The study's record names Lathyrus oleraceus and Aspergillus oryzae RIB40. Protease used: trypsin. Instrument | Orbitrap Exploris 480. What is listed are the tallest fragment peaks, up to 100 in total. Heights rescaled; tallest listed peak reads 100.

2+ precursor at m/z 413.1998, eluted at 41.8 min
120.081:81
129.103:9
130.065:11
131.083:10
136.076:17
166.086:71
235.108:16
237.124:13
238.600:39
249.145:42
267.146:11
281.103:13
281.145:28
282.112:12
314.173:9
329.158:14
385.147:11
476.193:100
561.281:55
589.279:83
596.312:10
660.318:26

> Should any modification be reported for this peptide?
Yes, it has oxidation on M4.

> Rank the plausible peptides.
RGDM[+15.9949]IAF - 95%

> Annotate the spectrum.
Imm-F 120.081; y1 166.086; y2 237.124; b4^2 238.600; b3 329.158; b4 476.193; a5 561.281; b5 589.279; b6-CH4SO 596.312; b6 660.318

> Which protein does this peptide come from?
chitinase (AO090020000207, Q2U4T9, Aspergillus oryzae), residues 179 to 185.

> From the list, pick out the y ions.
y1 and y2.

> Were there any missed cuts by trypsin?
Yes: after R1 (1 in all).